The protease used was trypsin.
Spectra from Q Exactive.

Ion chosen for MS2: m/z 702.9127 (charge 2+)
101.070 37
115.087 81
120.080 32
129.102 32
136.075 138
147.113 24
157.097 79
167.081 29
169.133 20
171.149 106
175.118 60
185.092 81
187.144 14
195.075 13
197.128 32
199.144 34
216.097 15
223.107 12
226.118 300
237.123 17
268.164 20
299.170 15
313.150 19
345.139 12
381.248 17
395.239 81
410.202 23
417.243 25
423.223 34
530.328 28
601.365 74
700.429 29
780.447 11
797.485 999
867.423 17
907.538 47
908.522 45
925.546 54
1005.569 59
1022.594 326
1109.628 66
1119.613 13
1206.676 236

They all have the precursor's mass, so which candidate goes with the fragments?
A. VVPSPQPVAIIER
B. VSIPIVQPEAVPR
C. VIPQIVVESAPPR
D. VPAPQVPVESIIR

A. Matched fragment ions of the b and y series: 11 for A, 1 for B, 1 for C and 3 for D.

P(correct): 0.99
Matched peaks:
101.070: immonium Q
157.097: int PS-CO
167.081: int PS-H2O
169.133: int VP-CO
171.149: a2
175.118: y1
185.092: int PS
197.128: int VP
199.144: b2
226.118: int PQ
268.164: int PVA
313.150: int SPQ
381.248: int PVAI
410.202: int PSPQ
417.243: y3
530.328: y4
601.365: y5
700.429: y6
797.485: y7
907.538: y8-H2O
908.522: y8-NH3
925.546: y8
1005.569: y9-NH3
1022.594: y9
1109.628: y10
1206.676: y11